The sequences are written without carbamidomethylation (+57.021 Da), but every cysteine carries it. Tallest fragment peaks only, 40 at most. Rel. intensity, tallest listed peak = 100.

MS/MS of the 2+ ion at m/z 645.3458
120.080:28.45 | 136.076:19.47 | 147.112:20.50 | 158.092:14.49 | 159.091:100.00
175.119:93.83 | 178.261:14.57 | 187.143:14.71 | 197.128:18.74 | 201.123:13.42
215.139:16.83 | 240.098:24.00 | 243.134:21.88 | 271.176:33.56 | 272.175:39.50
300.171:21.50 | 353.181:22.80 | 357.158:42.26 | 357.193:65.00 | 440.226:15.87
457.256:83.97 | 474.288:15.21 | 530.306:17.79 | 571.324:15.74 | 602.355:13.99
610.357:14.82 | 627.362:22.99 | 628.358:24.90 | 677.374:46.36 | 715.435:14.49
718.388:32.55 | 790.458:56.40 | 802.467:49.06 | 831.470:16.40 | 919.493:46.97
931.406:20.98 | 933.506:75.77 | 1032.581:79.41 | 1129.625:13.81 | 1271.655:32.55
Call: EQLELFQNIR (confident, 99%)
Modifications: none
Theoretical neutral mass: 1288.6776 Da
Intensity explained: 35%
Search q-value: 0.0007
Protein match: GTP-binding protein 4 (Gtpbp4, Q99ME9)
Stretches of unproven order: E1-Q2, Q7-I9
Assigned peaks:
120.080: imm(F)
158.092: y1-NH3
175.119: y1
240.098: b2-H2O
271.176: y2-NH3
353.181: b3-H2O
530.306: y4
677.374: y5
790.458: y6
919.493: y7
1032.581: y8

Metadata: Sampled organism(s): Mus musculus. Sample conditions: strain: EGFP-SSC cell line; material: spermatogonial stem cell lysate; treatment: H3S10ph peptide bait; time: 48 h differentiation co-culture; extract: biotin-streptavidin peptide pull-down, on-bead digest. Protease for the digest: trypsin. Spectra were acquired on Orbitrap Fusion Lumos. The peak lists were processed by MaxQuant, which moves fragments of known charge to their 1+ m/z.